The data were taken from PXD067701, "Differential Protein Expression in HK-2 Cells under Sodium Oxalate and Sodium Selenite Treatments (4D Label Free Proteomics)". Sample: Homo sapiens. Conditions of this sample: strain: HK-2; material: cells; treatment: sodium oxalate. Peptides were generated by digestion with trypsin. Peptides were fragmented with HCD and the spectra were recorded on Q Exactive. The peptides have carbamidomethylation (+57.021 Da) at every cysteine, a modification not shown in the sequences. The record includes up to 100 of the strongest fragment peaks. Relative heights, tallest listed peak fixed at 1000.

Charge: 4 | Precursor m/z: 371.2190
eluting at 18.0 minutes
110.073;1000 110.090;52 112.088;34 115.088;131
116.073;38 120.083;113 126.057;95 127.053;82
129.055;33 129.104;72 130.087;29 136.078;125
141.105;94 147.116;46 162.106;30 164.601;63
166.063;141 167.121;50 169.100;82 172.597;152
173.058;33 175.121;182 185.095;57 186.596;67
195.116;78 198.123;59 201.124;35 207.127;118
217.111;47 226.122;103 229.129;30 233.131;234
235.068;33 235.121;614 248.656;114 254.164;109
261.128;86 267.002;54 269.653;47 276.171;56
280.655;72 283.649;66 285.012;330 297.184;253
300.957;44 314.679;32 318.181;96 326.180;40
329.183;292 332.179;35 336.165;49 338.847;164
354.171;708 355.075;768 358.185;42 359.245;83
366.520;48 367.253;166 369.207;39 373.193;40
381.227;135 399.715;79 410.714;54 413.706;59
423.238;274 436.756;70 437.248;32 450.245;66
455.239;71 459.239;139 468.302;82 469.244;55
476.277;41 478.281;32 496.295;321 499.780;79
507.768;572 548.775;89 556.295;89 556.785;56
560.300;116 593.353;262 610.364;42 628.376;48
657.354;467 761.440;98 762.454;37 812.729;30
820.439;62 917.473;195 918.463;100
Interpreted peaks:
| m/z | ion |
|---|---|
| 175.12 | y1 +R |
| 359.25 | y3 +LA |
| 248.66 | y4++ +H |
| 593.35 | y5 +P |
| 297.18 | y5++ |
| 761.44 | y7 +PA |
| 381.23 | y7++ |
| 254.16 | b2 +RP |
| 367.25 | b3 +L |
| 496.30 | b4 +E |
| 229.13 | y2-NH3 |
| 478.28 | b4-H2O |
| 437.25 | PLEP internal |
| 110.07 | imm. H |
| 112.09 | imm. R-NH3 |
Top hit: RPLEPQPAPHLAR (prob. 0.99)
Elemental formula: C66H108N22O17 | Calculated monoisotopic mass: 1480.8263 Da | Bonds covered: 8 of 12 | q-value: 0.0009 | Protein's organism: Homo sapiens | Stretches of unproven order: R1-P2, P5-Q6, P7-A8, L11-A12